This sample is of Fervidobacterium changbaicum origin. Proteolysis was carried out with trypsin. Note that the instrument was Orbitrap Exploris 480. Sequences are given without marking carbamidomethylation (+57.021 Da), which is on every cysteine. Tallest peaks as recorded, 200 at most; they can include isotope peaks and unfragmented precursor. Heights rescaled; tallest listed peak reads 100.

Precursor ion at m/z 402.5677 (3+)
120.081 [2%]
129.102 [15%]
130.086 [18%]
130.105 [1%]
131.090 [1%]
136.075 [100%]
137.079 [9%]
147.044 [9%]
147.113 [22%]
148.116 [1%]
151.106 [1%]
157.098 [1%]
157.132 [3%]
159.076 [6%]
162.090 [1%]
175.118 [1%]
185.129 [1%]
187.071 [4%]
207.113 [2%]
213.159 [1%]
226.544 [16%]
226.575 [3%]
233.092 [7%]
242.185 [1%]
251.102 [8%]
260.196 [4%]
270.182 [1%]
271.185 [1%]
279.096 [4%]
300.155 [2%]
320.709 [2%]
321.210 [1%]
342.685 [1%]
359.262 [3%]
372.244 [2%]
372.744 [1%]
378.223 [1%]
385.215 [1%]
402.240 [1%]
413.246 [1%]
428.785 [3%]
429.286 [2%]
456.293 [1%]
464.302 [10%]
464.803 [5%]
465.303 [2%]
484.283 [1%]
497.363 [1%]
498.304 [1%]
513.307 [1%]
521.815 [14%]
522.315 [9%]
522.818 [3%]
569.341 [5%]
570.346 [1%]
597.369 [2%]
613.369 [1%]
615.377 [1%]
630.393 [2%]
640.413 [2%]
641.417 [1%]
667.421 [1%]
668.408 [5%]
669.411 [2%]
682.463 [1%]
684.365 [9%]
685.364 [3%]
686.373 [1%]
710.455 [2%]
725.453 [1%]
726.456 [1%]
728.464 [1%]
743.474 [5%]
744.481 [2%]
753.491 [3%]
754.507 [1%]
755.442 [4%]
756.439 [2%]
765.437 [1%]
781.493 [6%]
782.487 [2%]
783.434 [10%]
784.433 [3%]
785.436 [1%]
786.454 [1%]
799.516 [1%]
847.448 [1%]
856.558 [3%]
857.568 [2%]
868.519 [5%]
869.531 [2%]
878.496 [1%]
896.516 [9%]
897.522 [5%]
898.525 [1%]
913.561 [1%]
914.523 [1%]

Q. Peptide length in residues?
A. The peptide is 10 residues long.

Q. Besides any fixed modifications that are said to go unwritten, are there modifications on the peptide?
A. No modification to report.

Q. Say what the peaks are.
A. 147.11 y1 +K; 260.20 y2 +L; 359.26 y3 +V; 630.39 y5 +RD; 743.47 y6 +I; 372.24 y6++; 856.56 y7 +L; 428.79 y7++; 464.30 y8++ +A; 521.82 y9++ +D; 279.10 b2 +YD; 129.10 y1-H2O; 130.09 y1-NH3; 242.19 y2-H2O; 613.37 y5-NH3; 726.46 y6-NH3; 513.31 y9-NH3++; 251.10 a2; 157.13 int AL-CO; 159.08 int DA-CO; 185.13 int AL; 187.07 int DA; 213.16 int VL; 300.16 int DAL; 484.28 int IRDV; 498.30 int LIRD; 136.08 Imm-Y; 130.11 y1-H2O isotope; 131.09 y1-NH3 isotope; 137.08 Imm-Y isotope; 148.12 y1 isotope; 372.74 y6++ isotope; 429.29 y7++ isotope; 464.80 y8++ isotope; 465.30 y8++ 2nd isotope; 522.32 y9++ isotope; 522.82 y9++ 2nd isotope; 744.48 y6 isotope; 857.57 y7 isotope

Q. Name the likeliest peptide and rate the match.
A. YDALIRDVLK, confident

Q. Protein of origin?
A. ABC transporter substrate-binding protein (CBS1_09695, A0ABX5QTY2), residues 384 to 393.

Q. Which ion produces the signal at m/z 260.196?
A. m/z 260.196 is labelled y2, which refers to the last 2 residues (LK), charge 1+.

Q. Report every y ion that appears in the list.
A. y1, y2, y3, y5, y6, y7, y8 and y9.

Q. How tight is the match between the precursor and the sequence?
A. Calculated m/z: 402.5678; error: -0.3 ppm.